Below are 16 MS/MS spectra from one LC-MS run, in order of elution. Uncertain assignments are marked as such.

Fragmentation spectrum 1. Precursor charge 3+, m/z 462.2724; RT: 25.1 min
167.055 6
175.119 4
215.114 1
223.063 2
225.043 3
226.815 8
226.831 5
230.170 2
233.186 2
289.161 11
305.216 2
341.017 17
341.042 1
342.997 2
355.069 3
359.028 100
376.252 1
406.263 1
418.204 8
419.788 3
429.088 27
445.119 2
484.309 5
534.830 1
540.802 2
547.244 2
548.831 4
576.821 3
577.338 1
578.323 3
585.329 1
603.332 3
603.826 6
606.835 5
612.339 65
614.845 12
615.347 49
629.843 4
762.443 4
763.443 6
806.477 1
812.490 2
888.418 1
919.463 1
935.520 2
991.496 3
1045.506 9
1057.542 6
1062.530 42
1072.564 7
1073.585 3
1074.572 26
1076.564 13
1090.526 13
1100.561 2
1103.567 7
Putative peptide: [TMTpro]-TK[TMTpro]EEGGR - high
Intensity explained: 8% | Bond coverage: 6 of 6 | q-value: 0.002
Assigned peaks:
  175.119 y1
  289.161 y3
  418.204 y4
  547.244 y5
  406.263 b1
  419.788 b2²⁺
  484.309 b3²⁺
  548.831 b4²⁺
  577.338 b5²⁺
  215.114 y2-NH3
  305.216 whole tag

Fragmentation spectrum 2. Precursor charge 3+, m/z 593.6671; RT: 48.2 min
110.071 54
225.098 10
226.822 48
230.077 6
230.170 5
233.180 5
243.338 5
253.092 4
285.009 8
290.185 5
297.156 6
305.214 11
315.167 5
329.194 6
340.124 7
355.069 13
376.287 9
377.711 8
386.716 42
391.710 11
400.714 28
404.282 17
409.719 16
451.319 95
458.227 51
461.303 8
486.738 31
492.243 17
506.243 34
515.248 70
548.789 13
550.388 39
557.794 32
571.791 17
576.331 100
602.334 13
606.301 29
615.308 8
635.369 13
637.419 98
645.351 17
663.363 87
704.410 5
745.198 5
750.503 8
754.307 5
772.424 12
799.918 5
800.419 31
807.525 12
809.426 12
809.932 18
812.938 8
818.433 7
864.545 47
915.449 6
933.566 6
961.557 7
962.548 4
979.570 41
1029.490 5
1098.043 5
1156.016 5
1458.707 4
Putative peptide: [TMTpro]-VGDSHN[Deamidated]GGISVK[TMTpro] - very high
Intensity explained: 77% | Bond coverage: 11 of 11 | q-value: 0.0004
Assigned peaks:
  451.319 y1
  550.388 y2
  637.419 y3
  750.503 y4
  807.525 y5
  864.545 y6
  979.570 y7
  602.334 y9²⁺
  404.282 b1
  461.303 b2
  576.331 b3
  663.363 b4
  800.419 b5
  400.714 b5²⁺
  915.449 b6
  458.227 b6²⁺
  486.738 b7²⁺
  1029.490 b8
  515.248 b8²⁺
  571.791 b9²⁺
  615.308 b10²⁺
  961.557 y7-H2O
  962.548 y7-NH3
  645.351 b4-H2O
  391.710 b5-H2O²⁺
  506.243 b8-H2O²⁺
  606.301 b10-H2O²⁺
  376.287 a1
  635.369 a4
  772.424 a5
  225.098 internal-SH
  230.077 internal-N[Deamidated]GG
  253.092 internal-HN[Deamidated]
  315.167 internal-GGIS
  340.124 internal-DSH
  110.071 imm H
  305.214 whole tag

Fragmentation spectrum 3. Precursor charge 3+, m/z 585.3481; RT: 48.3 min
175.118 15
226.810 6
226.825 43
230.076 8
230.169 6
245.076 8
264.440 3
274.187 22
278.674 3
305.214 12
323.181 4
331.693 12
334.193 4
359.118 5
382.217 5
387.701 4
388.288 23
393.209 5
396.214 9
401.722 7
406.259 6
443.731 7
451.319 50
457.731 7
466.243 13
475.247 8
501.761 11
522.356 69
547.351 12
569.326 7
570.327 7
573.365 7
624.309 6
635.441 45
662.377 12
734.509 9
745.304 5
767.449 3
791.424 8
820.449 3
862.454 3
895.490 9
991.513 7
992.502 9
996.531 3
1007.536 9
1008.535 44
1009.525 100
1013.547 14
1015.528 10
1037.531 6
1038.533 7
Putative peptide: K[TMTpro]NDEASAVLAK[TMTpro] - moderate; alternatively [TMTpro]-KNDEASAVLAK[TMTpro] - very low
Assigned peaks for the first candidate:
  451.319 y1
  522.356 y2
  635.441 y3
  734.509 y4
  547.351 b2
  662.377 b3
  331.693 b3²⁺
  791.424 b4
  396.214 b4²⁺
  862.454 b5
  475.247 b6²⁺
  323.181 b3-NH3²⁺
  387.701 b4-NH3²⁺
  466.243 b6-H2O²⁺
  501.761 b7-H2O²⁺
  359.118 internal-NDE
  305.214 whole tag

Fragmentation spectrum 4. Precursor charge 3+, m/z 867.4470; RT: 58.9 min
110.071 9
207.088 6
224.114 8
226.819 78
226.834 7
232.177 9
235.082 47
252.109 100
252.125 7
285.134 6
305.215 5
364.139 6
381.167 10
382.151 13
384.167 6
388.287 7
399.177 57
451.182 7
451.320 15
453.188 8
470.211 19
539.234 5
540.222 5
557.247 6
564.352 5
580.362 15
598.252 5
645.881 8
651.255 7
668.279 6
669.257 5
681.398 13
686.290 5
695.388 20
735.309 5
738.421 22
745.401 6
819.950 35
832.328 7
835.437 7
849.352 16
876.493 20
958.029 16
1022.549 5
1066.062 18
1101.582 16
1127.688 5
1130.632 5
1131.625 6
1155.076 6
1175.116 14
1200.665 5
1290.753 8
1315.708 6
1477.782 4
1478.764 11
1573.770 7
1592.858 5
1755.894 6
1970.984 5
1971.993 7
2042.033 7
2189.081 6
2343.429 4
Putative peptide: NHFASEYIYNAYK[TMTpro]DEK[TMTpro] - very high
Intensity explained: 70% | Bond coverage: 14 of 15 | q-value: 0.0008
Assigned peaks:
  451.320 y1
  580.362 y2
  695.388 y3
  1127.688 y4
  564.352 y4²⁺
  1290.753 y5
  645.881 y5²⁺
  681.398 y6²⁺
  738.421 y7²⁺
  819.950 y8²⁺
  876.493 y9²⁺
  958.029 y10²⁺
  1022.549 y11²⁺
  1066.062 y12²⁺
  1101.582 y13²⁺
  1175.116 y14²⁺
  252.109 b2
  399.177 b3
  470.211 b4
  557.247 b5
  686.290 b6
  849.352 b7
  235.082 b2-NH3
  381.167 b3-H2O
  382.151 b3-NH3
  453.188 b4-NH3
  539.234 b5-H2O
  540.222 b5-NH3
  668.279 b6-H2O
  669.257 b6-NH3
  832.328 b7-NH3
  224.114 a2
  285.134 internal-HF
  451.182 internal-ASEY
  110.071 imm H
  305.215 whole tag

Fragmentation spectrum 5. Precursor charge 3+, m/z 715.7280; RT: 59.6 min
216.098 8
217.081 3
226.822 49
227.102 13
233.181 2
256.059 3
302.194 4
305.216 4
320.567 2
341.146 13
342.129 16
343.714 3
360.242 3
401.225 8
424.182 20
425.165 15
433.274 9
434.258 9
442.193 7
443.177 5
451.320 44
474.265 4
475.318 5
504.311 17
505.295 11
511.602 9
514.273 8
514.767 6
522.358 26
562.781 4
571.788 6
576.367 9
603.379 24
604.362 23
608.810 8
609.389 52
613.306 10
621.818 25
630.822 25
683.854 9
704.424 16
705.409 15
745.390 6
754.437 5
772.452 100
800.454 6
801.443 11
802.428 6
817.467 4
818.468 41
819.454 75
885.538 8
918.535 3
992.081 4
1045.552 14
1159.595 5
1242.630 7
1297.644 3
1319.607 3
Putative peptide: [TMTpro]-QAVTN[Deamidated]PENTIYSAK[TMTpro] - high; alternatively [TMTpro]-Q[Deamidated]AVTNPENTIYSAK[TMTpro] - very low
Intensity explained: 57% | Bond coverage: 12 of 13 | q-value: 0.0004
Assigned peaks for the first candidate:
  451.320 y1
  522.358 y2
  609.389 y3
  772.452 y4
  885.538 y5
  433.274 b1
  504.311 b2
  603.379 b3
  704.424 b4
  819.454 b5
  1045.552 b7
  1159.595 b8
  754.437 y4-H2O
  801.443 b5-H2O
  802.428 b5-NH3
  1242.630 b9-H2O
  216.098 internal-NT
  217.081 internal-TN[Deamidated]
  227.102 internal-PE
  341.146 internal-PEN
  342.129 internal-N[Deamidated]PE
  442.193 internal-PENT
  443.177 internal-TN[Deamidated]PE
  305.216 whole tag

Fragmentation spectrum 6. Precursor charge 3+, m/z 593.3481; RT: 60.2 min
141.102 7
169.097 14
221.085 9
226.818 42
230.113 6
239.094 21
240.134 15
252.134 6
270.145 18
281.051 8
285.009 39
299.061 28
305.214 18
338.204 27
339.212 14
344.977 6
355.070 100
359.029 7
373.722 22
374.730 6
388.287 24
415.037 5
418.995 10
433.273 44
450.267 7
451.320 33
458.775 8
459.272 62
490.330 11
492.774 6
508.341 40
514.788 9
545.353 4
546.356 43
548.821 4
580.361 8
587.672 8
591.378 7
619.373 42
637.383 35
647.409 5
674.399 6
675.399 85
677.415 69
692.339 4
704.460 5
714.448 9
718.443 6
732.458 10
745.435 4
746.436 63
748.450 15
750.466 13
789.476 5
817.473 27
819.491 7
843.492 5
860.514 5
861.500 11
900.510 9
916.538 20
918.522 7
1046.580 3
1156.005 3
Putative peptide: [TMTpro]-QLEAATQLE[Dehydrated]GK[TMTpro] - low; alternatively [TMTpro]-QLEAAT[Dehydrated]QLEGK[TMTpro] - very low
Assigned peaks for the first candidate:
  451.320 y1
  508.341 y2
  619.373 y3
  732.458 y4
  860.514 y5
  433.273 b1
  546.356 b2
  675.399 b3
  746.436 b4
  817.473 b5
  918.522 b6
  1046.580 b7
  490.330 y2-H2O
  714.448 y4-H2O
  843.492 y5-NH3
  900.510 b6-H2O
  647.409 a3
  718.443 a4
  789.476 a5
  587.672 p-NH3³⁺
  305.214 whole tag

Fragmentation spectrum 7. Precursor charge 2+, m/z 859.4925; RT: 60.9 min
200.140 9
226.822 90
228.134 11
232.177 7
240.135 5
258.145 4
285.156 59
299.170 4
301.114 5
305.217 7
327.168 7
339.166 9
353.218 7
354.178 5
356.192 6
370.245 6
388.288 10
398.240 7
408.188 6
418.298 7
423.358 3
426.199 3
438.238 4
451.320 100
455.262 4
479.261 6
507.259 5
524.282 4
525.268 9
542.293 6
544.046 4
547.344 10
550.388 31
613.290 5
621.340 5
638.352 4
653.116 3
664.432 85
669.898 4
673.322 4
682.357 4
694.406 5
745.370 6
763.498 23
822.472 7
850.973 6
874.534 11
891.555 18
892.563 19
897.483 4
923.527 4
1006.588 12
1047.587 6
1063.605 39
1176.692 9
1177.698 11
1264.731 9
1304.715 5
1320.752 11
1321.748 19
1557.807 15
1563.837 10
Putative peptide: VANLGSLGDQVNVK[TMTpro] - very high
Intensity explained: 64% | Bond coverage: 11 of 13 | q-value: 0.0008
Assigned peaks:
  451.320 y1
  550.388 y2
  664.432 y3
  763.498 y4
  891.555 y5
  1006.588 y6
  1063.605 y7
  1176.692 y8
  1320.752 y10
  285.156 b3
  398.240 b4
  455.262 b5
  542.293 b6
  874.534 y5-NH3
  438.238 b5-NH3
  524.282 b6-H2O
  525.268 b6-NH3
  638.352 b7-NH3
  370.245 a4
  850.973 p-NH3²⁺
  200.140 internal-NL-CO
  228.134 internal-NL
  240.135 internal-LGS-H2O
  258.145 internal-LGS
  299.170 internal-ANL
  301.114 internal-GDQ
  356.192 internal-ANLG
  305.217 whole tag
  892.563 y5 iso1
  1177.698 y8 iso1

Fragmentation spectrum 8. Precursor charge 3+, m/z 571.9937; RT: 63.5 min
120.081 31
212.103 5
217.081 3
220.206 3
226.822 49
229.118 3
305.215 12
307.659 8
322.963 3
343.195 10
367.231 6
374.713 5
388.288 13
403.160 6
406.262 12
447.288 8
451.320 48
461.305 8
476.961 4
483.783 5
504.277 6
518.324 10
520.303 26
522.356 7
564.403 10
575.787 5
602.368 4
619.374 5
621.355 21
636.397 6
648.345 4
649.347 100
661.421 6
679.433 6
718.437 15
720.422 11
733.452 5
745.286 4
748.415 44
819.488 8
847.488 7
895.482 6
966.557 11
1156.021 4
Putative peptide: [TMTpro]-TNEVFTGD[Dehydrated]IK[TMTpro] - high
Intensity explained: 65% | Bond coverage: 9 of 9 | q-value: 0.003
Assigned peaks:
  451.320 y1
  564.403 y2
  661.421 y3
  718.437 y4
  819.488 y5
  966.557 y6
  483.783 y6²⁺
  406.262 b1
  520.303 b2
  649.347 b3
  748.415 b4
  895.482 b5
  621.355 a3
  720.422 a4
  229.118 internal-EV
  403.160 internal-FTGD[Dehydrated]
  120.081 imm F
  305.215 whole tag

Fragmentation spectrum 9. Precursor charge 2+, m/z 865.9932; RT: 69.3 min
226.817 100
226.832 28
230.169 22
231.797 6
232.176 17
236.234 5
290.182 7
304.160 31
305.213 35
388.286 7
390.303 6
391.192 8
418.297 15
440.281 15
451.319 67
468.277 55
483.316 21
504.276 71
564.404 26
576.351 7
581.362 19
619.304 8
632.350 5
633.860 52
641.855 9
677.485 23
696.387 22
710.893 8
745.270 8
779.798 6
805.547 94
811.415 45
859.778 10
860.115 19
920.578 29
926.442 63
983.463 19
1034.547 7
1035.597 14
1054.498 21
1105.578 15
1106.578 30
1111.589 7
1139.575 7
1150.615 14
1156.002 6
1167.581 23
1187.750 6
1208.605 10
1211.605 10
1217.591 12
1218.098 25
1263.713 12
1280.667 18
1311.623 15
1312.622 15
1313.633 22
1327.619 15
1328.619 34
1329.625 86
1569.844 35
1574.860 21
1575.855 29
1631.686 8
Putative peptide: [TMTpro]-YIDDN[Deamidated]GALLK[TMTpro] - very high
Intensity explained: 41% | Bond coverage: 9 of 9 | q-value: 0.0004
Assigned peaks:
  451.319 y1
  564.404 y2
  677.485 y3
  805.547 y5
  920.578 y6
  1035.597 y7
  1150.615 y8
  1263.713 y9
  468.277 b1
  581.362 b2
  696.387 b3
  811.415 b4
  926.442 b5
  983.463 b6
  1054.498 b7
  1167.581 b8
  1280.667 b9
  440.281 a1
  305.213 whole tag

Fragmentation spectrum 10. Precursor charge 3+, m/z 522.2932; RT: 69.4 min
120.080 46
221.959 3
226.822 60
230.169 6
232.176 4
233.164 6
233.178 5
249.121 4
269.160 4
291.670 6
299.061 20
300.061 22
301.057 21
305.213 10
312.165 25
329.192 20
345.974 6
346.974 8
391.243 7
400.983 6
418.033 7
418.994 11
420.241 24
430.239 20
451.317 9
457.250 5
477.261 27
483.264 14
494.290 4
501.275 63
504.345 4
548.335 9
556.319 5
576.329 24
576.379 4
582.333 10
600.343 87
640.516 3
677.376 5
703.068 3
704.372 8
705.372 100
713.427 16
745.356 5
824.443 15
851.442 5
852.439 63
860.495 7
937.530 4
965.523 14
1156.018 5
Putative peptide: [TMTpro]-N[Deamidated]GVEFIVATPGR - very high
Intensity explained: 70% | Bond coverage: 9 of 11 | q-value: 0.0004
Assigned peaks:
  329.192 y3
  430.239 y4
  501.275 y5
  600.343 y6
  713.427 y7
  860.495 y8
  420.241 b1
  477.261 b2
  576.329 b3
  705.372 b4
  852.439 b5
  965.523 b6
  312.165 y3-NH3
  483.264 y5-H2O
  582.333 y6-H2O
  291.670 y6-H2O²⁺
  548.335 a3
  677.376 a4
  824.443 a5
  937.530 a6
  120.080 imm F
  305.213 whole tag

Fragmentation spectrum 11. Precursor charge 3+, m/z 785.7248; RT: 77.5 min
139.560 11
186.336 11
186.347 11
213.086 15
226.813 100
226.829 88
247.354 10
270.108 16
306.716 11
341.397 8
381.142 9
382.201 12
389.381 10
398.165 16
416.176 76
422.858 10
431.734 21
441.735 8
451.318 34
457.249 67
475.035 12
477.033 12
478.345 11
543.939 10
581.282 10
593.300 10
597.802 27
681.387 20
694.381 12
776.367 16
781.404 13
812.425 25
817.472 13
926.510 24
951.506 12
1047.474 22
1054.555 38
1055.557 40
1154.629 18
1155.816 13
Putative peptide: [TMTpro]-EM[Oxidation]ISVANEIAEAGFDPQGR with an M+1 precursor - moderate
Assigned peaks:
  457.249 y4
  776.367 y7
  1047.474 y10
  581.282 b2
  694.381 b3
  781.404 b4
  951.506 b6

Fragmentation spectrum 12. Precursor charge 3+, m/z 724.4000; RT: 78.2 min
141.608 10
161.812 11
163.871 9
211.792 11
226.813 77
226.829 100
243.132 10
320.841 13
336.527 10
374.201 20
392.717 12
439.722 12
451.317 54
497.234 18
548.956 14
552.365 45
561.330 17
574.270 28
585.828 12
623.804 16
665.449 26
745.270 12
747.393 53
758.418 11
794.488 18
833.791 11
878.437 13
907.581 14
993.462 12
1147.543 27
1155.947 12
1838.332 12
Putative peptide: [TMTpro]-AGQN[Deamidated]AMDATVLEITK[TMTpro] - high
Intensity explained: 39% | Bond coverage: 9 of 14 | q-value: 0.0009
Assigned peaks:
  451.317 y1
  552.365 y2
  665.449 y3
  794.488 y4
  907.581 y5
  561.330 b3
  747.393 b5
  878.437 b6
  993.462 b7
  1147.543 b9-H2O

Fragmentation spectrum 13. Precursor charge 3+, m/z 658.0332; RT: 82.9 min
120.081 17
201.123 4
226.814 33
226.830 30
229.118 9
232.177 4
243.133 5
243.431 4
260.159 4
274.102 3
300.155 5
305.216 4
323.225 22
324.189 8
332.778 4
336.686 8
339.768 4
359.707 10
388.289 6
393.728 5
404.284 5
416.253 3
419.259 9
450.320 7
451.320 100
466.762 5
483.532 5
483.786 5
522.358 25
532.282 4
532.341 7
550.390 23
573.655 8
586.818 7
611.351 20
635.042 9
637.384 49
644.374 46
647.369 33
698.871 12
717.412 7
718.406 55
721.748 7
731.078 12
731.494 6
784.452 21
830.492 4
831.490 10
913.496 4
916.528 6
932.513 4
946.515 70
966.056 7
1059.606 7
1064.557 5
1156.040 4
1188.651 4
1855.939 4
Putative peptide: [TMTpro]-NLDALDLEFN[Deamidated]AK[TMTpro] - very high
Intensity explained: 54% | Bond coverage: 11 of 11 | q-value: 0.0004
Assigned peaks:
  451.320 y1
  522.358 y2
  637.384 y3
  784.452 y4
  913.496 y5
  419.259 b1
  532.341 b2
  647.369 b3
  718.406 b4
  831.490 b5
  946.515 b6
  1059.606 b7
  1188.651 b8
  201.123 internal-LD-CO
  229.118 internal-LD
  243.133 internal-LE
  300.155 internal-LDA
  120.081 imm F
  305.216 whole tag

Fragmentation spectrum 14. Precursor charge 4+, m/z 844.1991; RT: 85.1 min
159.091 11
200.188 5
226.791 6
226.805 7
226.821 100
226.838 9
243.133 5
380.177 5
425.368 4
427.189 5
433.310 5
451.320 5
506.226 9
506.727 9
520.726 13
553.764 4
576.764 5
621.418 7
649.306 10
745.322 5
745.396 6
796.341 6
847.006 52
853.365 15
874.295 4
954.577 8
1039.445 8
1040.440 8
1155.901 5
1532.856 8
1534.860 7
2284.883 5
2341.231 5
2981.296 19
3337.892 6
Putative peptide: [TMTpro]-N[Deamidated]GGDM[Oxidation]GWLEDATIPDELK[TMTpro]NAGLK[TMTpro] - high
Intensity explained: 33% | Bond coverage: 7 of 22 | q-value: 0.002
Assigned peaks:
  451.320 y1
  621.418 y3
  847.006 y10²⁺
  649.306 b4
  796.341 b5
  853.365 b6
  1039.445 b7
  433.310 y1-H2O
  159.091 imm W
  1040.440 b7 iso1

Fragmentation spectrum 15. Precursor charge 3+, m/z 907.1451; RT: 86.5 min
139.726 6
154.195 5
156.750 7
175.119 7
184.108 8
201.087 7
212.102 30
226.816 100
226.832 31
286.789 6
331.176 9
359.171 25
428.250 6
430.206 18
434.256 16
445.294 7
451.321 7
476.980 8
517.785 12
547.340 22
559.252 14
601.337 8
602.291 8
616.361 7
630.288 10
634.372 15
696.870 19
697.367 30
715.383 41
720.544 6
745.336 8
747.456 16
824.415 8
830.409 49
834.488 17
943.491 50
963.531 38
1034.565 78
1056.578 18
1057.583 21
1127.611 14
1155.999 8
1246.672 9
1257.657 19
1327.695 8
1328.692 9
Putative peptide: [TMTpro]-EISLSEAPNFAEAIIN[Deamidated]NQIQGR - very high
Intensity explained: 63% | Bond coverage: 15 of 21 | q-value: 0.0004
Assigned peaks:
  175.119 y1
  601.337 y5
  715.383 y6
  830.409 y7
  943.491 y8
  1056.578 y9
  1127.611 y10
  1327.695 y12
  434.256 b1
  547.340 b2
  634.372 b3
  747.456 b4
  834.488 b5
  963.531 b6
  1034.565 b7
  616.361 b3-H2O
  184.108 internal-PN-CO
  201.087 internal-EA
  212.102 internal-PN
  359.171 internal-PNF
  430.206 internal-APNF
  559.252 internal-PNFAE
  630.288 internal-PNFAEA
  1057.583 y9 iso1
  1328.692 y12 iso1

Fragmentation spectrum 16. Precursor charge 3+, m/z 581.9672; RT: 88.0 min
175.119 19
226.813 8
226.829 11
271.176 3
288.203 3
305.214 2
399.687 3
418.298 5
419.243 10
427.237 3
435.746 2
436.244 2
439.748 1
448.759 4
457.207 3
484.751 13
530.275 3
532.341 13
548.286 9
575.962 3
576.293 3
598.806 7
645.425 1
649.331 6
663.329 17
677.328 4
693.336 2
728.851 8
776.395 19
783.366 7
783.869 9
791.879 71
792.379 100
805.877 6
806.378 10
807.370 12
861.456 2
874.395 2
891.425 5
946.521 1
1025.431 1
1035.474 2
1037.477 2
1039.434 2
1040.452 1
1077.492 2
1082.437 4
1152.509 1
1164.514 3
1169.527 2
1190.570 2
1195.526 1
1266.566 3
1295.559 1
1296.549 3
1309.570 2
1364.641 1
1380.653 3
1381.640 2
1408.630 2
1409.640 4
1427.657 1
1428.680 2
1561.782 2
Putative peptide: [TMTpro]-LNIGEDVEEMLR with a sodium ion in place of a proton (+21.982 Da); the site is not settled - high
Assigned peaks:
  175.119 y1
  288.203 y2
  419.243 y3
  548.286 y4
  677.328 y5
  776.395 y6
  891.425 y7
  418.298 b1
  532.341 b2
  645.425 b3
  271.176 y2-NH3
  530.275 y4-H2O
  874.395 y7-NH3
  1082.437 y9-NH3
  1195.526 y10-NH3
  1309.570 y11-NH3
  575.962 p-H2O³⁺
  576.293 p-NH3³⁺
  305.214 whole tag

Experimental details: Digestion of the proteins employed trypsin. The instrument was Orbitrap Fusion Lumos.